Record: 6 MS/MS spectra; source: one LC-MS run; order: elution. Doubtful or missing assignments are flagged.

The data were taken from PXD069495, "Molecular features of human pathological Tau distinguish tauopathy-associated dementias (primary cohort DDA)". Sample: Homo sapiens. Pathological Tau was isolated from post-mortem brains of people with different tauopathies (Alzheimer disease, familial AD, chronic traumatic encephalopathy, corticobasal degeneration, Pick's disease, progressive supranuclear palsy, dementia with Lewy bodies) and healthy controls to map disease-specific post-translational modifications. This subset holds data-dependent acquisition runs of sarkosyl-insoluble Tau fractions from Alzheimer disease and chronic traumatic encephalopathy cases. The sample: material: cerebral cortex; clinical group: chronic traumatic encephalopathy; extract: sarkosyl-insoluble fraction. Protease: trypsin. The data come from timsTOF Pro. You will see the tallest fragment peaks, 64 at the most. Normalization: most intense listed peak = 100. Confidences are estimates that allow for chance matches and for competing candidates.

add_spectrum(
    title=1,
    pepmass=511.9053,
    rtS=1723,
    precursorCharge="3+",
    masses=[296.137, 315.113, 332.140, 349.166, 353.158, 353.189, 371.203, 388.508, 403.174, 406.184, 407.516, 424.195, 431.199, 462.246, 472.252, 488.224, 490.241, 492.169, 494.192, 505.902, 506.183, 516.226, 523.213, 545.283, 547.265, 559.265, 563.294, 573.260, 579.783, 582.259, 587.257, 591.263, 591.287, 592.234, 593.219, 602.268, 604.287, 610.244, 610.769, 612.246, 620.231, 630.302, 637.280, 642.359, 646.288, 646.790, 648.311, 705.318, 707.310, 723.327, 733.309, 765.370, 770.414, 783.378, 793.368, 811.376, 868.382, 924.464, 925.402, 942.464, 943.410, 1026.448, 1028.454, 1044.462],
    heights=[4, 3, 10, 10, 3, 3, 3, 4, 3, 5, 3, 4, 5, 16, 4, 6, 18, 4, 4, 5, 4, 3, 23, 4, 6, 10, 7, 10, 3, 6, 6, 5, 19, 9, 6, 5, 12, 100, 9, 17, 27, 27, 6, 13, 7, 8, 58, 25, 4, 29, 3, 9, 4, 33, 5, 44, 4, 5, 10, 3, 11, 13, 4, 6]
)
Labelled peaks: -
ID: no peptide assigned

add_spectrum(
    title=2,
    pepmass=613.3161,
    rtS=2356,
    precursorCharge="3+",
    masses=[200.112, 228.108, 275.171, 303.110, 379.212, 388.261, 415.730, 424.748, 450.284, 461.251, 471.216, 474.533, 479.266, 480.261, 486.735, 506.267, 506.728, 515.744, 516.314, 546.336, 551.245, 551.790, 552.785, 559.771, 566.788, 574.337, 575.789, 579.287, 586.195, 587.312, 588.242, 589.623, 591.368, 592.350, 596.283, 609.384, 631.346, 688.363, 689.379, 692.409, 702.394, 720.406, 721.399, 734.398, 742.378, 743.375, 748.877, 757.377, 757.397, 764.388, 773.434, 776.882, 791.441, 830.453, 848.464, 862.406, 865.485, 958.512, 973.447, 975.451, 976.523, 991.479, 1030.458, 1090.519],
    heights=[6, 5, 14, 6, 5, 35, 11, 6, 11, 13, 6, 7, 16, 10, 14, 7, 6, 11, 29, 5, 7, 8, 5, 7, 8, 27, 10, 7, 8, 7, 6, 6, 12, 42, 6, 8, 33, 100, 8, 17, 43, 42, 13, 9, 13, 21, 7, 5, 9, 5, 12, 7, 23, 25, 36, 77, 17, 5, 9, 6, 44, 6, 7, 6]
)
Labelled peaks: y3+ at 275.17, internal QC[+71.0371] at 303.11, internal HIQ at 379.21, y4+ at 388.26, b8-H2O++ at 415.73, b4-H2O+ at 461.25, b4+ at 479.27, y10-NH3++ at 515.74, y5+ at 516.31, y11-NH3++ at 551.25, y11++ at 559.77, b10-H2O++ at 566.79, b5-H2O+ at 574.34, b10++ at 575.79, b5+ at 592.35, y6+ at 631.35, y7+ at 688.36, a6+ at 692.41, b6-H2O+ at 702.39, b6+ at 720.41, y14++ at 748.88, b7-H2O+ at 773.43, b7+ at 791.44, b8-H2O+ at 830.45, b8+ at 848.46, y8+ at 862.41, b9-H2O+ at 958.51, y9-NH3+ at 973.45, b9+ at 976.52, y10-NH3+ at 1030.46
ID: EIVHIQAGQC[+71.0371]GN[+0.9840]QIGAK, 0.50; EIVHLQAGQC[+71.0371]GN[+0.9840]QIGAK, 0.50
The I/L forms fit the peaks equally well.

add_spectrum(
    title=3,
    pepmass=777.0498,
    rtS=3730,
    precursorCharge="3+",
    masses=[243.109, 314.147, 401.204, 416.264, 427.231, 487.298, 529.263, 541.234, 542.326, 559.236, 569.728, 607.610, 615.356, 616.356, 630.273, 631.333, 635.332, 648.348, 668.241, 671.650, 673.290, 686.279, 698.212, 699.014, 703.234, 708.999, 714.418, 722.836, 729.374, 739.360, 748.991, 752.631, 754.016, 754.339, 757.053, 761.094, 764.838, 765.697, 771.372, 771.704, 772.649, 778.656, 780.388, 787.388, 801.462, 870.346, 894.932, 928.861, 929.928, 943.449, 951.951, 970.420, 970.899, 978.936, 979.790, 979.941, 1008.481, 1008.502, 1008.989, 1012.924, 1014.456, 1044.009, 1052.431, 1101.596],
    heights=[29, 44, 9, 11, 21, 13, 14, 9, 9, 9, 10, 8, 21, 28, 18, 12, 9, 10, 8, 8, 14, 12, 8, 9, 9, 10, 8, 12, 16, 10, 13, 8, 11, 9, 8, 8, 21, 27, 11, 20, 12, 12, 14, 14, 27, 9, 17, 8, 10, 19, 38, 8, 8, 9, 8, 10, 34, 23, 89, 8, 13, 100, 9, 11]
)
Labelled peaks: b2+ at 243.11, b3+ at 314.15, y3+ at 416.26, b4+ at 427.23, y4+ at 487.30, y5+ at 615.36, y6+ at 714.42, y13++ at 729.37, b14++ at 764.84, p-NH3+++ at 771.37, p-NH3+++ M+1 at 771.70, y7+ at 801.46, y16++ at 894.93, y17-NH3++ at 943.45, y17++ at 951.95, y18++ at 1008.50, y19++ at 1044.01
ID: NQALNTDN[+0.9840]YGHDLASVQALQR, 0.70; something unlisted, 0.30

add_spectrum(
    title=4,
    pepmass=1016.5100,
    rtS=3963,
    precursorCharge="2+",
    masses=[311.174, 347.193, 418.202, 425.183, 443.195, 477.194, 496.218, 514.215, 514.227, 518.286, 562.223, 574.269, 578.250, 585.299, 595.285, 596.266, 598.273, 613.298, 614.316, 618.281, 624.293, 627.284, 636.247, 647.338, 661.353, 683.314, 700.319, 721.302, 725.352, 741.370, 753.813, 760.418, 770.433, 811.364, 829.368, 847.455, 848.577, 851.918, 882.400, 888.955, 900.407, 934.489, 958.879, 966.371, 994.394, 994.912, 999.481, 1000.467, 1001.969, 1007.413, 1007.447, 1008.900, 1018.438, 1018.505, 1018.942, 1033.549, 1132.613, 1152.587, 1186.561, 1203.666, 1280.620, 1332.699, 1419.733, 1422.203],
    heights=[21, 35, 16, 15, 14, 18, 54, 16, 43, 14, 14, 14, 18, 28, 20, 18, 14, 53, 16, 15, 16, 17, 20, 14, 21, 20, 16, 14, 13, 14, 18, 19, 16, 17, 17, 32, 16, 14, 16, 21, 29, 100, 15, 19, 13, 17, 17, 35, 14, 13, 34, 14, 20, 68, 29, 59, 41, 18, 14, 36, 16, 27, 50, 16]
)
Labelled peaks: y3+ at 347.19, b4-H2O+ at 425.18, b4+ at 443.20, b5-H2O+ at 496.22, b5+ at 514.23, a6+ at 585.30, b6-H2O+ at 595.29, b6-NH3+ at 596.27, b6+ at 613.30, y6+ at 661.35, b7+ at 700.32, y7+ at 760.42, b8-H2O+ at 811.36, b8+ at 829.37, y8+ at 847.46, b9-H2O+ at 882.40, b9+ at 900.41, y9+ at 934.49, b10+ at 999.48, y10+ at 1033.55, y11+ at 1132.61, y12+ at 1203.67, y13+ at 1332.70, y14+ at 1419.73
ID: EQANAVSEAVVSSVNTVAT[+27.9949]K, 0.80; EQANAVSEAVVSSVNT[+27.9949]VATK, 0.05; something unlisted, 0.15
The doubt is over which residue is modified.

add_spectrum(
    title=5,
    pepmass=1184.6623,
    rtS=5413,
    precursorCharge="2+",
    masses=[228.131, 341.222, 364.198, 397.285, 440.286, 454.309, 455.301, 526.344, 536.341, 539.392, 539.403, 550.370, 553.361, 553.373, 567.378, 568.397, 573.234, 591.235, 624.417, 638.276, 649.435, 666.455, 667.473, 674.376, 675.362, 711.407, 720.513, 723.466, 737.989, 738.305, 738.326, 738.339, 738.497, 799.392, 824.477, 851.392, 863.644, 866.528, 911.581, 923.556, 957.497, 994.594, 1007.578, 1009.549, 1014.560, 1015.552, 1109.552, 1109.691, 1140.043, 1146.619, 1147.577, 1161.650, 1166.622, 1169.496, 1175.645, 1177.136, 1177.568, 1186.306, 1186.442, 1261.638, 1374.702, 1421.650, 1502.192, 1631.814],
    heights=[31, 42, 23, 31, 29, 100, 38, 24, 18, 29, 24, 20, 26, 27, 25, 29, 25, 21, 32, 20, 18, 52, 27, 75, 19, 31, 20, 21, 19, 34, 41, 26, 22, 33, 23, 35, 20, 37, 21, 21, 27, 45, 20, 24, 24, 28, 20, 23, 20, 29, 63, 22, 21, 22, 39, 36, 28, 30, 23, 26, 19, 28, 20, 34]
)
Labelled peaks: b2+ at 228.13, b3+ at 341.22, internal KPIT at 440.29, b4+ at 454.31, a5+ at 539.39, b5-NH3+ at 550.37, b5+ at 567.38, b6-NH3+ at 649.44, b6+ at 666.46, y6+ at 674.38, b8+ at 866.53, b9+ at 923.56, b10+ at 994.59, y19++ at 1014.56, y10+ at 1146.62, p-H2O++ at 1175.65, y11+ at 1261.64, y12+ at 1374.70, y15+ at 1631.81
ID: LNIIIVAEGAIDTQN[+0.9840]KPITSEK, 0.50; LNIIIVAEGAIDTQ[+0.9840]NKPITSEK, 0.25; something unlisted, 0.25
The doubt is over which residue is modified.

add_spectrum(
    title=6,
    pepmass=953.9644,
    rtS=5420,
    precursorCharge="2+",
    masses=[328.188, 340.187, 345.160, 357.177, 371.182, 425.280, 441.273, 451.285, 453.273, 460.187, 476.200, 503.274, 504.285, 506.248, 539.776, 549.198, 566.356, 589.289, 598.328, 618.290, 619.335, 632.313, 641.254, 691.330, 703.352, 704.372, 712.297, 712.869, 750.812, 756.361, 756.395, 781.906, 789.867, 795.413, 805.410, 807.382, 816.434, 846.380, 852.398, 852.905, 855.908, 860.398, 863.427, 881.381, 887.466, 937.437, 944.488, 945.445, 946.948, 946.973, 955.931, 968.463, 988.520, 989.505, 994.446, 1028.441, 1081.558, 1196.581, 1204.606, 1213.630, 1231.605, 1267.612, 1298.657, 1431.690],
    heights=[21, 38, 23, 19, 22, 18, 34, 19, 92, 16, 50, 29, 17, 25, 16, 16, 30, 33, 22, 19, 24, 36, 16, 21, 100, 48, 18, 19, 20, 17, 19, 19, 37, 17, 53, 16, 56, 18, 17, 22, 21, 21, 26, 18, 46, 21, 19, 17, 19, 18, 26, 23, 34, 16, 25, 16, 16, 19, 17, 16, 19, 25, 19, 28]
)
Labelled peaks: b3+ at 345.16, b4+ at 476.20, y4+ at 503.27, b5+ at 589.29, y5+ at 632.31, y6+ at 703.35, y7+ at 816.43, y15-NH3++ at 860.40, y8+ at 887.47, p-NH3++ at 945.45, y9+ at 988.52, y11+ at 1231.61
ID: AVC[+71.0371]MLSNT[+27.9949]TAIAEAWAR, 0.85; something unlisted, 0.15